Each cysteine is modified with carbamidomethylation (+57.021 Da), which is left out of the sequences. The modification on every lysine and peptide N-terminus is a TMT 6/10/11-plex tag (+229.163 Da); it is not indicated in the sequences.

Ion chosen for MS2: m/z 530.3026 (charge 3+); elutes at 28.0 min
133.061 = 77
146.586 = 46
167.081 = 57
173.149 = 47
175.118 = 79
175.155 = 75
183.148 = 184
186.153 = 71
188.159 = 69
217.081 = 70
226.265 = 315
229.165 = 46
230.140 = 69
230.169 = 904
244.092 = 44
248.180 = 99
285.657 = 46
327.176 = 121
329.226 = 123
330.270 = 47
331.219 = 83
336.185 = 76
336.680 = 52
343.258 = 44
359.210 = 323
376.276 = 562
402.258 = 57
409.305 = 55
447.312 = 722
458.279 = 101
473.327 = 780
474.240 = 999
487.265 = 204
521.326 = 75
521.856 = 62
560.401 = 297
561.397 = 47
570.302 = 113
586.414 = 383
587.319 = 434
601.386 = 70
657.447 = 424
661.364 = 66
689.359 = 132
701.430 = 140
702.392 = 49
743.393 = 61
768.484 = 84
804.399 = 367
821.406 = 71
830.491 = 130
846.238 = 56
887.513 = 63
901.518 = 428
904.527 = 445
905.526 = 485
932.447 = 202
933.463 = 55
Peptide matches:
1. EQTTDQPLAK	99%
Elemental formula: C63[13C]8H119N15[15N]2O23
Theoretical neutral mass: 1587.8874 Da
Precursor error: -0.9 ppm
Cleavages seen: 8 of 9
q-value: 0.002
Source protein: Mucosa-associated lymphoid tissue lymphoma translocation protein 1 (MALT1, Q9UDY8)
Location: 332-341
Order not fixed by the main ion series: none
What each peak is: {"whole tag": 230.169, "y4^2+": 329.226, "a1": 331.219, "b1": 359.210, "y1": 376.276, "y2": 447.312, "b2": 487.265, "y3": 560.401, "b3-18": 570.302, "y4": 657.447, "a4": 661.364, "b4": 689.359, "y5-17": 768.484, "b5": 804.399, "b6": 932.447}

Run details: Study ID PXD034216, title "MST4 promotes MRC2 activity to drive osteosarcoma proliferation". The biological material was derived from Homo sapiens. Conditions of this sample: strain: SaOS-2; material: osteosarcoma cells; tmt mix: MST4 overexpression and empty vector control, three replicates each. Protease used: trypsin. Instrument used: Orbitrap Fusion. Fragmentation used: HCD.